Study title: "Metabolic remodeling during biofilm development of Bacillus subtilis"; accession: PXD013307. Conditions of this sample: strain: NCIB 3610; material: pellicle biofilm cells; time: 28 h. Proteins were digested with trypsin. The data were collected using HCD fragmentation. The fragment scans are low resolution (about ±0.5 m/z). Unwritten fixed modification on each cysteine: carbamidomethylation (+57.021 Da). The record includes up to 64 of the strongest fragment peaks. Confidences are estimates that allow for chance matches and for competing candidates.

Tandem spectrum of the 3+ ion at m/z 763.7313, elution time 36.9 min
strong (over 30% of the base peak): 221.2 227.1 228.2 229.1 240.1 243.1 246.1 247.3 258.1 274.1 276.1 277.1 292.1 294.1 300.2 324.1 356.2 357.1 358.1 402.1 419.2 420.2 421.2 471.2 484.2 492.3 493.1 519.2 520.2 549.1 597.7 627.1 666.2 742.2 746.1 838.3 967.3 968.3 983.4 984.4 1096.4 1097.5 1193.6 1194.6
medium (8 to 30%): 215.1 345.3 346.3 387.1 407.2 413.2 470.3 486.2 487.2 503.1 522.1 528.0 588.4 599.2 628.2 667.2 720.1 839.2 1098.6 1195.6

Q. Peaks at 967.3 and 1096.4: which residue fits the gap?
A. Delta = 129.1; match: glutamate (E) (residue mass 129.0).

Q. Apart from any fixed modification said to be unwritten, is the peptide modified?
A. No reportable modification.

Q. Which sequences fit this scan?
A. KIFTHIENLPEETAYQEVK (prob. 0.99)

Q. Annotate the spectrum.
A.
m/z 246.1: y2
m/z 486.2: y4-NH3
m/z 492.3: b8^2+
m/z 503.1: y4
m/z 549.1: y9^2+ or b9^2+
m/z 588.4: b10-H2O^2+ or y10-H2O^2+
m/z 597.7: y10^2+ or b10^2+
m/z 599.2: a5
m/z 666.2: y5
m/z 838.3: y7
m/z 839.2: y7 isotope
m/z 967.3: y8
m/z 983.4: b8
m/z 1096.4: y9
m/z 1193.6: b10 or y10

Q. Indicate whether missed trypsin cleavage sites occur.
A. Uncut after K1; total 1.